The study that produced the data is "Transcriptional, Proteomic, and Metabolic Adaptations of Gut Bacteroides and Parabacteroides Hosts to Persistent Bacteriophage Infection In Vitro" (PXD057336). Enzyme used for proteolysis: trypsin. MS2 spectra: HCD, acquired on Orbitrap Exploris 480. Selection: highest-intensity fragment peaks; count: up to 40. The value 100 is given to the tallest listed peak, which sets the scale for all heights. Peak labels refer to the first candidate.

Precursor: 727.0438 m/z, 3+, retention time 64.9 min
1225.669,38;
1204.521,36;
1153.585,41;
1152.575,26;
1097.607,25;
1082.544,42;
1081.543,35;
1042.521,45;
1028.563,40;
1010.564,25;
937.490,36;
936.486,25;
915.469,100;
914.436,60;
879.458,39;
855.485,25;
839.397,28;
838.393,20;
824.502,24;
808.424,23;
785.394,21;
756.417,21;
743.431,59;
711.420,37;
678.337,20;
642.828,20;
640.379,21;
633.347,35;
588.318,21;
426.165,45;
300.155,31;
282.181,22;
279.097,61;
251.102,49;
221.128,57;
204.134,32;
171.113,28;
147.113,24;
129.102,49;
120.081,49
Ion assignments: 147.113 (y1 +K) | 204.134 (y2 +G) | 640.379 (y6) | 711.420 (y7 +A) | 824.502 (y8 +L) | 1010.564 (y10 +GE) | 633.347 (y13^2+ +PGT) | 251.102 (b2 +SY) | 785.394 (b7) | 914.436 (b8 +E) | 129.102 (y1-H2O)
Candidate sequences: {"SYGNHIIEPGTGELASHLVGK": "99%"}
Molecular formula: C96H151N27O31; Precursor error: +1.2 ppm; Share of listed intensity explained: 26%; Bond coverage: 9 of 20; Observed mass: 2178.110 Da; Order not shown by the fragments: S1-Y2, G3-I7, P9-T11, G12-E13, S16-V19
Probable second peptide in the scan: VAELYAAFEKDAK (2+), giving 171.113 (b2) | 300.155 (b3) | 808.424 (y7) | 879.458 (y8) | 1042.521 (y9)